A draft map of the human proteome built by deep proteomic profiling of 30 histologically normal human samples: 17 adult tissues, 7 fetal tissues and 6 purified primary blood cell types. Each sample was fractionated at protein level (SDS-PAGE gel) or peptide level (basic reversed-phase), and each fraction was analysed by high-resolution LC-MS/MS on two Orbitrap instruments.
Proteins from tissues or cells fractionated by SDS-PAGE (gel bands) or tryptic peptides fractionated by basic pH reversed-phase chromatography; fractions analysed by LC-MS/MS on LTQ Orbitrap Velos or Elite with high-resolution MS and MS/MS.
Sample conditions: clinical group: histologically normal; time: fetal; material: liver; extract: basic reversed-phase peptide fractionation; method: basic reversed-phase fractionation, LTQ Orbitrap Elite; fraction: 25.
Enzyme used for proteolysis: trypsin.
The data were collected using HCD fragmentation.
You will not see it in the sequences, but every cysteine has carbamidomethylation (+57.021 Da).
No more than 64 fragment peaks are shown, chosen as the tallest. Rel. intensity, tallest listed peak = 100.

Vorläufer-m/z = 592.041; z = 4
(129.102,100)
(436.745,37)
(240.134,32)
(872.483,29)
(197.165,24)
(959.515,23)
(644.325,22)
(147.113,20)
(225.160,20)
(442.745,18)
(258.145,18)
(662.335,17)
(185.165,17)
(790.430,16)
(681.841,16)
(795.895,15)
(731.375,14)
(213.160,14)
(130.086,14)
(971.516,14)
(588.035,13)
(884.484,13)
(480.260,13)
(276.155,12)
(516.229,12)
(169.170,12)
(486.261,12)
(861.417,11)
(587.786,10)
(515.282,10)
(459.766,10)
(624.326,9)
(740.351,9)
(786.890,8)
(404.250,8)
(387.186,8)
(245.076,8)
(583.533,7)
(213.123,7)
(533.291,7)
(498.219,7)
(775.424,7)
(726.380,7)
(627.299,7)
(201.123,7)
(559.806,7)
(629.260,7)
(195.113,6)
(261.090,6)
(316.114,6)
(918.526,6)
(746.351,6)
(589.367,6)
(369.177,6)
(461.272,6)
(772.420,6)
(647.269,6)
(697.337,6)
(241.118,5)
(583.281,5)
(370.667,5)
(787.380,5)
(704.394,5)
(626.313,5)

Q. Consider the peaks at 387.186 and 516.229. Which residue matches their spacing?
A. A residue mass of 129.043, that of glutamate (E), matches the observed gap of 129.043.

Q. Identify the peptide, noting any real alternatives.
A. KEEEKMEVDEAEKKEEKEK (prob. 0.99)

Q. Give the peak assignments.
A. 147.113 -> y1; 276.155 -> y2; 404.250 -> y3; 533.291 -> y4; 662.335 -> y5; 790.430 -> y6; 918.526 -> y7; 459.766 -> y7^2+; 559.806 -> y9^2+; 624.326 -> y10^2+; 681.841 -> y11^2+; 731.375 -> y12^2+; 795.895 -> y13^2+; 861.417 -> y14^2+; 746.351 -> y18^3+; 258.145 -> b2; 387.186 -> b3; 516.229 -> b4; 644.325 -> b5; 697.337 -> b17^3+; 740.351 -> b18^3+; 129.102 -> y1-H2O; 130.086 -> y1-NH3; 515.282 -> y4-H2O; 772.420 -> y6-H2O; 786.890 -> y13-H2O^2+; 787.380 -> y13-NH3^2+; 240.134 -> b2-H2O; 241.118 -> b2-NH3; 369.177 -> b3-H2O; 498.219 -> b4-H2O; 626.313 -> b5-H2O; 627.299 -> b5-NH3; 587.786 -> prec-NH3^4+; 245.076 -> DE internal; 261.090 -> ME internal; 316.114 -> DEA internal; 588.035 -> prec-NH3^4+ 13C

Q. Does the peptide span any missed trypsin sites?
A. No cut occurred after K1, K5, K13, K14 and K17, so the count is 5.

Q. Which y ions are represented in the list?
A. y1, y2, y3, y4, y5, y6, y7, y9, y10, y11, y12, y13, y14 and y18.

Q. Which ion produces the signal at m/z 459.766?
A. m/z 459.766 is labelled y7^2+, which refers to the last 7 residues (KKEEKEK), charge 2+.

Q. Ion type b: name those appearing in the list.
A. b2, b3, b4, b5, b17 and b18.